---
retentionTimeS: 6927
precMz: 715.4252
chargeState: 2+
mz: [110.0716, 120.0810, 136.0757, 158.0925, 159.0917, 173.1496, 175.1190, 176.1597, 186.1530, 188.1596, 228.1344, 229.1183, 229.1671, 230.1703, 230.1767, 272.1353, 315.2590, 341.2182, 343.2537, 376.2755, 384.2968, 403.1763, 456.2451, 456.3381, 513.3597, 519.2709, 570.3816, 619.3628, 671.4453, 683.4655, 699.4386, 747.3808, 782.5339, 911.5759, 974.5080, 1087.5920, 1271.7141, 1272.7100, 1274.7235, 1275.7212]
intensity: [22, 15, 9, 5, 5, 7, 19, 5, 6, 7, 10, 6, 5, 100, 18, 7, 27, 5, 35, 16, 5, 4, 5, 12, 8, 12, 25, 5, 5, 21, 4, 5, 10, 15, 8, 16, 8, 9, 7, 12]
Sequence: (tmt)-IINIVEVMNR
Estimated confidence: 0.99
Modifications: a TMT 6/10/11-plex tag on the N-terminus
Chemical formula: C60[13C]4H113N16[15N]O17S
Theoretical neutral mass: 1428.8326 Da
Share of listed intensity explained: 66%
Bond coverage: 7 of 9
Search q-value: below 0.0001
Protein match: Autophagy-related protein 101 (ATG101, Q9BSB4)
Location: 152-161
Marked peaks:
175.1190	y1
519.2709	y4
747.3808	y6
974.5080	y8
1087.5920	y9
343.2537	b1
456.3381	b2
570.3816	b3
683.4655	b4
782.5339	b5
911.5759	b6
158.0925	y1-NH3
272.1353	y2-NH3
403.1763	y3-NH3
315.2590	a1
228.1344	internal IN
229.1183	internal VE
341.2182	internal INI
456.2451	internal NIVE
230.1703	whole tag

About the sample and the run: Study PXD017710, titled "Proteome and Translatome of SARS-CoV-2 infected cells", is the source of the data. Derived from Homo sapiens. Protein digestion was performed with trypsin. Instrument used: Q Exactive HF. Fragmentation used: HCD.